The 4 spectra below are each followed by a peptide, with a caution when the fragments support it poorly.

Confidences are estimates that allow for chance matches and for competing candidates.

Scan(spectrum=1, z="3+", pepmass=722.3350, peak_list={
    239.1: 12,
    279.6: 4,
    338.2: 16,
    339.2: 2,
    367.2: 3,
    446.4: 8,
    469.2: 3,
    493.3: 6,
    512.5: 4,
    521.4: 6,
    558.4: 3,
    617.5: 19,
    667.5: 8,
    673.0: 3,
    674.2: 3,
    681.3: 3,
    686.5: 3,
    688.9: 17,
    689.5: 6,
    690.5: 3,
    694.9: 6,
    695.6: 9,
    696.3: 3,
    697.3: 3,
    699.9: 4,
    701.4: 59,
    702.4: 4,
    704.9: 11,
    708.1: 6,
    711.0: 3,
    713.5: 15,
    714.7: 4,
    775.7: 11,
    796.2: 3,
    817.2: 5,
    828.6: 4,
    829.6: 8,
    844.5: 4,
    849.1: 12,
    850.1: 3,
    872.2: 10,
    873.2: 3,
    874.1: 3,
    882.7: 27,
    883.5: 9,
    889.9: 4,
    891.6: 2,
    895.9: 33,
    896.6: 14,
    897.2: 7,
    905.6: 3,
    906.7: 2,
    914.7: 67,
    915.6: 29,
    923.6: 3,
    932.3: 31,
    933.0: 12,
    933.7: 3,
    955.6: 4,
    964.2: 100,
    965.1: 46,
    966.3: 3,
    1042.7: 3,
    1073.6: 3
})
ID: THVMM(ox)TNTLNDMSDLNRR
Estimated probability: 0.95
Precursor error: +0.4 ppm; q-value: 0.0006; Protein: Flagellar associated protein (CHLRE_12g487700v5, A0A2K3D2B3); Organism: Chlamydomonas reinhardtii
Assignments: [(558.4, "y4"), (891.6, "y7"), (617.5, "y10++"), (775.7, "y13++"), (849.1, "y14++"), (914.7, "y15++"), (964.2, "y16++"), (688.9, "y17+++"), (239.1, "b2"), (338.2, "b3"), (469.2, "b4"), (932.3, "b8")]

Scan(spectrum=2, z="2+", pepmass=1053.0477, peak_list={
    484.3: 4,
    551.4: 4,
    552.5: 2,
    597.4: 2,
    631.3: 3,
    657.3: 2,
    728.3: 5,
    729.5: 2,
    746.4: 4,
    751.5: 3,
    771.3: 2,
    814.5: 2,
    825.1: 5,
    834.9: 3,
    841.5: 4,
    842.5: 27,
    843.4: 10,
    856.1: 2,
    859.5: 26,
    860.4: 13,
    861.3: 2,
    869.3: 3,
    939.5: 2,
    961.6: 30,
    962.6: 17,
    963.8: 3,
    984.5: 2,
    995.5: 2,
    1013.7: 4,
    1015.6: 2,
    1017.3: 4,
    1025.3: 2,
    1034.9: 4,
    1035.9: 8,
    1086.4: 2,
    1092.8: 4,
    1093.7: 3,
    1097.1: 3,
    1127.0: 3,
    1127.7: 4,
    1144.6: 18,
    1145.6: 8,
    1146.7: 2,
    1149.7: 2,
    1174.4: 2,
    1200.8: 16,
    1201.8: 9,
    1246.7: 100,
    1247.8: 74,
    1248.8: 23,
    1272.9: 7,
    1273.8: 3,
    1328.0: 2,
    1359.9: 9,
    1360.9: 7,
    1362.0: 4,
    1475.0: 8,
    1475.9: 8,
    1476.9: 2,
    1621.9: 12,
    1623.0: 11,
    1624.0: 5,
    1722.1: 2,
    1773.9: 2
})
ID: AANQVFDLPGMPLSLFAASR
Estimated probability: 0.99
Precursor error: +1.6 ppm; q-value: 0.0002; Protein: Flagellar associated protein (CHLRE_12g487700v5, A0A2K3D2B3); Organism: Chlamydomonas reinhardtii
Assignments: [(551.4, "y5"), (751.5, "y7"), (961.6, "y9"), (1092.8, "y10"), (1149.7, "y11"), (1246.7, "y12"), (1359.9, "y13"), (1475.0, "y14"), (1621.9, "y15"), (484.3, "b5"), (631.3, "b6"), (746.4, "b7"), (859.5, "b8"), (1013.7, "b10"), (1144.6, "b11"), (841.5, "b8-H2O"), (842.5, "b8-NH3"), (939.5, "b9-NH3"), (1127.7, "b11-NH3"), (843.4, "b8-NH3 iso1"), (860.4, "b8 iso1"), (962.6, "y9 iso1"), (1093.7, "y10 iso1"), (1145.6, "b11 iso1"), (1247.8, "y12 iso1"), (1360.9, "y13 iso1"), (1475.9, "y14 iso1"), (1623.0, "y15 iso1")]

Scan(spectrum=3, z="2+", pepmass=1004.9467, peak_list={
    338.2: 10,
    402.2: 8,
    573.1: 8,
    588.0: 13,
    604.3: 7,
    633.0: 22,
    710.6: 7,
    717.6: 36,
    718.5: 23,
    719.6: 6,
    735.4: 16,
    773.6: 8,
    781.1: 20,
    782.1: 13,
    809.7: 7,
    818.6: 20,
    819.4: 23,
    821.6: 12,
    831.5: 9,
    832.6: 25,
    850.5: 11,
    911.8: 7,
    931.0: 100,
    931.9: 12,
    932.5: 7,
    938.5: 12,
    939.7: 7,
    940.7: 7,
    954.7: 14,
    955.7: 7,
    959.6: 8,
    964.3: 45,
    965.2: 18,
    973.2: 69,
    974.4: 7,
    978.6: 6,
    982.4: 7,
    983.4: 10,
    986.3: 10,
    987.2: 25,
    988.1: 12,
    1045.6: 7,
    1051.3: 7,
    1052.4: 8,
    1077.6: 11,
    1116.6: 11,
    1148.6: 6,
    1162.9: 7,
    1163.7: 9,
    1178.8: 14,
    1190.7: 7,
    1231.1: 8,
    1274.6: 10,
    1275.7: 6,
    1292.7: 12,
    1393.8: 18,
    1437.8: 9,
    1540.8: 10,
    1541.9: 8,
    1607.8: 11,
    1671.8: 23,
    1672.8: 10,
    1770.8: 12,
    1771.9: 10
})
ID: THVMM(ox)TNTLNDMSDLNR
Estimated probability: 0.80
Not ruled out: THVM(ox)MTNTLNDMSDLNR [0.20]
The peaks do not settle the modification site.
Protein: Flagellar associated protein (CHLRE_12g487700v5, A0A2K3D2B3); Organism: Chlamydomonas reinhardtii
Assignments, assuming the first: [(402.2, "y3"), (604.3, "y5"), (735.4, "y6"), (850.5, "y7"), (964.3, "y8"), (1077.6, "y9"), (1178.8, "y10"), (1292.7, "y11"), (1393.8, "y12"), (1540.8, "y13"), (1671.8, "y14"), (1770.8, "y15"), (954.7, "y16++"), (338.2, "b3"), (717.6, "b6"), (831.5, "b7"), (932.5, "b8"), (1045.6, "b9"), (1274.6, "b11"), (1607.8, "b14"), (832.6, "y7-H2O"), (965.2, "y8 iso1"), (1541.9, "y13 iso1"), (1672.8, "y14 iso1"), (1771.9, "y15 iso1")]

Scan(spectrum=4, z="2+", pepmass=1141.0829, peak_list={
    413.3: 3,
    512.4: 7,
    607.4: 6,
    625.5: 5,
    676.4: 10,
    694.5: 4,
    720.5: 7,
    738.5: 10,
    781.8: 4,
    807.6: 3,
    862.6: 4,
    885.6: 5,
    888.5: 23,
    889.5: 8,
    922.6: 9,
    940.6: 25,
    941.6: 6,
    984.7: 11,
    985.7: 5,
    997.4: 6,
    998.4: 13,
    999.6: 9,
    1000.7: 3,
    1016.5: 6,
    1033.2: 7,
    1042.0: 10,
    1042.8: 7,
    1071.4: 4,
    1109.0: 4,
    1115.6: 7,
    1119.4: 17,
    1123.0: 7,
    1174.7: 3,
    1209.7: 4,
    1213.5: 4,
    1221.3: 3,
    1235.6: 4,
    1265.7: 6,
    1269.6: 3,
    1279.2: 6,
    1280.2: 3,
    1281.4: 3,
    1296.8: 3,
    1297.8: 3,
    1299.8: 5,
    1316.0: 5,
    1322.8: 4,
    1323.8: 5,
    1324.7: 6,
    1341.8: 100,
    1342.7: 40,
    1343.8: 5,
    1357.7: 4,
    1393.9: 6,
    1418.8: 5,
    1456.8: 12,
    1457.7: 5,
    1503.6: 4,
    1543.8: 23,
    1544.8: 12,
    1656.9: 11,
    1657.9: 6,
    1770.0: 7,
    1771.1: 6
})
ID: TPDVVLLSDPEVQPDSANKEK
Estimated probability: 0.99
Precursor error: +1.2 ppm; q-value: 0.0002; Protein: Flagellar associated protein (CHLRE_12g487700v5, A0A2K3D2B3); Organism: Chlamydomonas reinhardtii
Assignments: [(676.4, "y6"), (888.5, "y8"), (1016.5, "y9"), (1115.6, "y10"), (1341.8, "y12"), (1456.8, "y13"), (1543.8, "y14"), (1656.9, "y15"), (1770.0, "y16"), (885.6, "y16++"), (984.7, "y18++"), (1042.0, "y19++"), (413.3, "b4"), (512.4, "b5"), (625.5, "b6"), (738.5, "b7"), (940.6, "b9"), (1265.7, "b12"), (1393.9, "b13"), (1323.8, "y12-H2O"), (1324.7, "y12-NH3"), (607.4, "b6-H2O"), (720.5, "b7-H2O"), (807.6, "b8-H2O"), (922.6, "b9-H2O"), (889.5, "y8 iso1"), (941.6, "b9 iso1"), (1342.7, "y12 iso1"), (1457.7, "y13 iso1"), (1544.8, "y14 iso1"), (1657.9, "y15 iso1"), (1771.1, "y16 iso1")]

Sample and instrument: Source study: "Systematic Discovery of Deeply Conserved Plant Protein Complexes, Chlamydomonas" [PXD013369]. The biological source of the sample is Chlamydomonas reinhardtii. Native lysis (liquid N2 grinding, freeze-thaw, NP40 buffer, sonication) or CelLytic PN nuclear extraction; SEC (BioSep-SEC-s4000) or mixed-bed ion exchange (PolyWAX-PolyWAX-PolyCAT); trypsin digestion (SP3 or in solution); C18 desalting; 75 min topspeed CID LC-MS/MS on Orbitrap Fusion or Fusion Lumos. Sample details: run type: fraction series; strain: UTEX 2337 (cell wall-less); material: whole cells; extract: nuclear extract (CelLytic PN kit); method: size exclusion fractionation (BioSep-SEC-s4000), Orbitrap Fusion; fraction: 27. Enzyme: trypsin. Fragment tolerance: 0.5 m/z.